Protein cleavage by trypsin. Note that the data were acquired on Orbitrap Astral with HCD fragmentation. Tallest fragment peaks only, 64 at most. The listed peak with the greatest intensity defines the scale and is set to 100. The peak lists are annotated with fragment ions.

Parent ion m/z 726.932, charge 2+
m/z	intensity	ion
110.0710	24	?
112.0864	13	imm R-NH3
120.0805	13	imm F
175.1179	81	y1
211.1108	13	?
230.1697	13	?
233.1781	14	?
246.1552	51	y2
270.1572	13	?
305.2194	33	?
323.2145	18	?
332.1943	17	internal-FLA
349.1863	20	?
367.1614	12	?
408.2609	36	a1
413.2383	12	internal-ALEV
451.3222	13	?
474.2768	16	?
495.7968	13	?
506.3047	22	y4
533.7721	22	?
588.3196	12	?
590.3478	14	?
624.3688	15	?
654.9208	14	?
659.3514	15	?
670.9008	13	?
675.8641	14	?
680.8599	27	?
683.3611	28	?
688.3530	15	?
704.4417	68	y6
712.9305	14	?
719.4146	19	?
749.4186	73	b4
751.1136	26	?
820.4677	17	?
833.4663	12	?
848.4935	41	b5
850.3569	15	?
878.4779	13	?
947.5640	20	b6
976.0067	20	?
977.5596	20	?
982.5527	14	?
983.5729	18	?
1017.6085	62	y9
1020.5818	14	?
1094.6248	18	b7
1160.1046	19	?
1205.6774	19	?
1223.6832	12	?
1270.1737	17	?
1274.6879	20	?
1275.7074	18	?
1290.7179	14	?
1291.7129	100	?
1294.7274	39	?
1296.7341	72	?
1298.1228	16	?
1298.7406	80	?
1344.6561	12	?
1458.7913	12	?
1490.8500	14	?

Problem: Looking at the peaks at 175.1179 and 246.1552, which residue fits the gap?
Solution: Taking the difference yields 71.0373, in agreement with alanine (A), residue mass 71.0371.

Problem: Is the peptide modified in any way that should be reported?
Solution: Yes. Modification(s): a TMTpro tag on the N-terminus.

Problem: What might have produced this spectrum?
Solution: (tmtpro)-MALEVVFLAR
Confidence in the match: 99%

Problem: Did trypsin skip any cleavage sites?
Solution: Missed cleavages: none.